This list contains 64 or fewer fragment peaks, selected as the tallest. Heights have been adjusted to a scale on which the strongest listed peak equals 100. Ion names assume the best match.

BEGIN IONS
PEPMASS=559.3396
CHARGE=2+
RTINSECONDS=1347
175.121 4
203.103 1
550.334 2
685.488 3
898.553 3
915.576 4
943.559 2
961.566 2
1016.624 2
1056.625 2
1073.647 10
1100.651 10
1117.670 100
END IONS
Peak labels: y1 175.121; y5 685.488; y7 915.576; y8 1016.624; b2 203.103; b8 943.559; y7-NH3 898.553; parent-H2O 2+ 550.334; parent 1117.670
Peptide call: TTTEIIKRR
Match confidence: very likely
Modifications: none; Precursor mass error: +2.8 ppm; Matched intensity: 84%; Backbone bonds with an ion: 4 of 8; Protein: Nucleosome-remodeling factor subunit BPTF (BPTF, Q12830); Protein positions: 1943-1951; Precursor neutral mass: 1116.665 Da; Order not fixed by the main ion series: T3-E4, I5-R8

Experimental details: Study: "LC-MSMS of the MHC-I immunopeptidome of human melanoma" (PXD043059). The sample was taken from Homo sapiens. Recorded for this sample: extract: MHC class I immunoprecipitated peptides. There was no protease digestion in this experiment. MS used: orbitrap.